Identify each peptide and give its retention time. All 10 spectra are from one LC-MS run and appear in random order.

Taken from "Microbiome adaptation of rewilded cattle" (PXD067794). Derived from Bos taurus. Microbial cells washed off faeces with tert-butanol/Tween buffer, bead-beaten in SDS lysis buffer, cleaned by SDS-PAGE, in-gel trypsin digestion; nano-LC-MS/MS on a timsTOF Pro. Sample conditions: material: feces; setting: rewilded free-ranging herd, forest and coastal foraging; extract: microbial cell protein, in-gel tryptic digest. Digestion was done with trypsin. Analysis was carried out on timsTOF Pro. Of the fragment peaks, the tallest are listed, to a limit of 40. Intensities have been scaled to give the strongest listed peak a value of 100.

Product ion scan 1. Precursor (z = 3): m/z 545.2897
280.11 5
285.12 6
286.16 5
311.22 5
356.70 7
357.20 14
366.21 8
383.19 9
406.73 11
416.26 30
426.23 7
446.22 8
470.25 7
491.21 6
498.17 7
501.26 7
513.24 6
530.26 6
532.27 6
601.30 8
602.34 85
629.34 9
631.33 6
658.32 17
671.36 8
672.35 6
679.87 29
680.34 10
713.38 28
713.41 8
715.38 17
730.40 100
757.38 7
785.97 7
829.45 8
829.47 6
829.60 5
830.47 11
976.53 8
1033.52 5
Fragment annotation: 383.19 PADV internal, 416.26 y3, 530.26 PADVF internal, 602.34 y4, 631.33 y10++, 658.32 b7, 671.36 y11-NH3++, 679.87 y11++, 713.38 y5-NH3, 715.38 y12++, 730.40 y5, 829.47 y6, 976.53 y7
Call: GFAPADVFVQWLQR (confidence 99%)
Eluted at 79.5 min

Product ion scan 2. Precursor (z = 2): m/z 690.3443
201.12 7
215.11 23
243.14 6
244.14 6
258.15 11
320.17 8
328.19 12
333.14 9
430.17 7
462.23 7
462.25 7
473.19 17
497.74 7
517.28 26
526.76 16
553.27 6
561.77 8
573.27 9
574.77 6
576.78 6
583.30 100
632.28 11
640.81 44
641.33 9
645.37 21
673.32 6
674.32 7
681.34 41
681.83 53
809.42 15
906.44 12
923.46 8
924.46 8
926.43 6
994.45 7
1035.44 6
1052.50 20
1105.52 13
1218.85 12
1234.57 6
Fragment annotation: 215.11 b2, 258.15 y2-NH3, 328.19 b3, 462.23 y7++, 473.19 DLED internal, 517.28 y4, 526.76 y8++, 553.27 b9++, 574.77 y9-NH3++, 583.30 y9++, 632.28 y10-NH3++, 640.81 y10++, 645.37 y5, 681.34 precursor-H2O++, 681.83 precursor-NH3++, 906.44 y7-NH3, 923.46 y7, 924.46 y7 isotope, 1052.50 y8, 1105.52 b9
Call: VDLEDYKNQQK (confidence 99%)
Eluted at 15.8 min

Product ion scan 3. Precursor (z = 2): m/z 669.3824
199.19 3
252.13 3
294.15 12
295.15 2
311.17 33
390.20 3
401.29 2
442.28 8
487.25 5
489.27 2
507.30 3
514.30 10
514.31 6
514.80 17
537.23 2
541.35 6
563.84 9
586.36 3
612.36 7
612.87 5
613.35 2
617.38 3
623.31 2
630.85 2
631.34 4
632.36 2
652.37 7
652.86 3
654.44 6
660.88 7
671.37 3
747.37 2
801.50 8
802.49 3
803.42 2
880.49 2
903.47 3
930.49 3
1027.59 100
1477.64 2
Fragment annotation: 294.15 b3-NH3, 311.17 b3, 442.28 y4, 489.27 EFLV internal, 514.30 y9++, 541.35 y5, 563.84 y10++, 612.36 y11++, 654.44 y6, 660.88 precursor-NH3++, 801.50 y7, 1027.59 y9
Call: NPVPEFLVGPIR (confidence 99%)
Eluted at 60.9 min

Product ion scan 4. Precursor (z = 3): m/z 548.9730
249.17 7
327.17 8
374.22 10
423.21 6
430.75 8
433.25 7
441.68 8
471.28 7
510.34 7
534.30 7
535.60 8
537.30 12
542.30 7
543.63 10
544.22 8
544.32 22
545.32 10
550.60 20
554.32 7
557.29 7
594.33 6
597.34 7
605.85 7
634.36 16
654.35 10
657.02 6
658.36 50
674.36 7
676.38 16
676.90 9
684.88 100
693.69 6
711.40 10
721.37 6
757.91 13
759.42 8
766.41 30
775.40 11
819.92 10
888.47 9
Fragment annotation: 374.22 y3, 542.30 b10-H2O++, 544.32 y5, 545.32 b5-H2O, 597.34 y11-NH3++, 605.85 y11++, 634.36 y12++, 658.36 y6, 676.38 y13-NH3++, 684.88 y13++, 757.91 y14-NH3++, 766.41 y14++, 775.40 b7, 888.47 b8
Call: LYTGKPDLVNGLQAR (confidence 99%)
Eluted at 35.7 min

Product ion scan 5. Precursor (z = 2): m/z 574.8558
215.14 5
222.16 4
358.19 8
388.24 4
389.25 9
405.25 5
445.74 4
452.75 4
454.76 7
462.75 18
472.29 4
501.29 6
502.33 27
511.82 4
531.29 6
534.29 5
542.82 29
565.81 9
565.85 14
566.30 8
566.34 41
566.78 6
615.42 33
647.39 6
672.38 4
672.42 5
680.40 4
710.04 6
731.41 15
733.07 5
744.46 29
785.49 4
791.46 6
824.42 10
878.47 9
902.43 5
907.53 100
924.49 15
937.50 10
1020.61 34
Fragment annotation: 215.14 IT internal, 389.25 y3, 405.25 b3, 502.33 y4, 534.29 b4, 565.85 precursor-H2O++, 566.34 precursor-NH3++, 615.42 y5, 744.46 y6, 907.53 y7, 1020.61 y8
Call: KLYELIITR (confidence 99%)
Eluted at 38.9 min

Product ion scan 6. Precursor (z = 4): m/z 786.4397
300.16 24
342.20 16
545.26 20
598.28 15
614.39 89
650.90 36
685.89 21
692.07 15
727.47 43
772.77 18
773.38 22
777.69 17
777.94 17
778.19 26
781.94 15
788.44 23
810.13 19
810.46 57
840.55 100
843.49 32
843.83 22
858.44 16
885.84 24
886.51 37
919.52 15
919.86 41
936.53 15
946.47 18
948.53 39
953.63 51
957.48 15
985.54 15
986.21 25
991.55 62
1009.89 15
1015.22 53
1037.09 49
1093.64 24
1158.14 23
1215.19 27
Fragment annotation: 300.16 b3, 342.20 VLE internal, 598.28 b6-H2O, 614.39 y5, 650.90 y11++, 727.47 y6, 781.94 precursor-H2O++++, 810.13 y21+++, 840.55 y7, 885.84 y23+++, 919.52 y24+++, 919.86 y24+++ isotope, 948.53 y25+++, 953.63 y8, 957.48 b9, 991.55 y26+++, 1015.22 y27+++, 1037.09 y18++, 1093.64 y19++, 1158.14 y20++
Call: VAESTQVLELPFKGDDITM[Oxidation]VLILPKLEK (confidence 99%)
Eluted at 77.3 min

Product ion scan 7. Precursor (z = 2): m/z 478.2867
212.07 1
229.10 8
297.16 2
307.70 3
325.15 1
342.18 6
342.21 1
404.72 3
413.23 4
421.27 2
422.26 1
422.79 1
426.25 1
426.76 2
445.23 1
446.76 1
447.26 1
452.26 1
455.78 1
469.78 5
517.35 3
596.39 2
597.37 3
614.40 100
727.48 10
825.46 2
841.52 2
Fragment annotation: 212.07 b2-NH3, 229.10 b2, 307.70 y5++, 325.15 b3-NH3, 342.18 b3, 421.27 y7++, 469.78 precursor-NH3++, 517.35 y4, 596.39 y5-H2O, 597.37 y5-NH3, 614.40 y5, 727.48 y6, 841.52 y7
Call: NNIPTKLR (confidence 99%)
Eluted at 12.0 min

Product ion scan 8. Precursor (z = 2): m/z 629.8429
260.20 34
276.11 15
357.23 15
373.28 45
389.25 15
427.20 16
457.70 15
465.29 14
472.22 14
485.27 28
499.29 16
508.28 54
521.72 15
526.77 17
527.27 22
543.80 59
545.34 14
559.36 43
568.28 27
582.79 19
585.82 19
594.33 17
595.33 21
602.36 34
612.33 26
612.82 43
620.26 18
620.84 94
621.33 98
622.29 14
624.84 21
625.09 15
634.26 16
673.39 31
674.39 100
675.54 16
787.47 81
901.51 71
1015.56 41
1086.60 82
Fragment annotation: 260.20 y2, 373.28 y3, 472.22 b5, 499.29 y8-H2O++, 508.28 y8++, 543.80 y9++, 559.36 y4, 568.28 b6-NH3, 585.82 y10-NH3++, 594.33 y10++, 620.84 precursor-H2O++, 621.33 precursor-NH3++, 674.39 y5, 787.47 y6, 901.51 y7, 1015.56 y8, 1086.60 y9
Call: ATANNLDWLLK (confidence 99%)
Eluted at 57.8 min

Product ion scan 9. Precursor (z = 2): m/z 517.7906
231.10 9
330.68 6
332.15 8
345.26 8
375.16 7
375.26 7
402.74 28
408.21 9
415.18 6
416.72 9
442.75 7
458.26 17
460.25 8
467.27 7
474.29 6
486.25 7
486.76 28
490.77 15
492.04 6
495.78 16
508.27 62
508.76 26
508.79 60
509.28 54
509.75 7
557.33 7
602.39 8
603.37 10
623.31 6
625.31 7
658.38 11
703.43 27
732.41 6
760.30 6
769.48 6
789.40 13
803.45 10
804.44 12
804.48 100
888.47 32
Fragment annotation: 231.10 b2, 332.15 b3, 402.74 y7++, 415.18 b4-H2O, 458.26 y8-H2O++, 467.27 y8++, 474.29 y4, 508.79 precursor-H2O++, 509.28 precursor-NH3++, 602.39 y5, 703.43 y6, 789.40 b7, 804.48 y7, 888.47 b8
Call: TETTKEVVK (confidence 99%)
Eluted at 6.5 min

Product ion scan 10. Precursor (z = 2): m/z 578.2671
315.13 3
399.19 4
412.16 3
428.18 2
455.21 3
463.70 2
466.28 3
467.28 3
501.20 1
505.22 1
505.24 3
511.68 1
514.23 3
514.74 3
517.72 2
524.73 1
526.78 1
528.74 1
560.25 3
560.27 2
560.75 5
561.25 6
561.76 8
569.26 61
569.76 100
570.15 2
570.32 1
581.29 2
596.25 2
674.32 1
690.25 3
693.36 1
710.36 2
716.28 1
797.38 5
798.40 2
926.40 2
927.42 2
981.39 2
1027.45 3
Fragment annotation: 399.19 y6++, 428.18 b4-H2O, 466.28 y3, 505.24 y8-H2O++, 514.23 y8++, 514.74 y8++ isotope, 569.26 precursor-H2O++, 569.76 precursor-NH3++, 581.29 y4, 690.25 b6, 710.36 y5, 797.38 y6, 926.40 y7, 1027.45 y8
Call: QTESEDKYR (confidence 95%)
Eluted at 2.2 min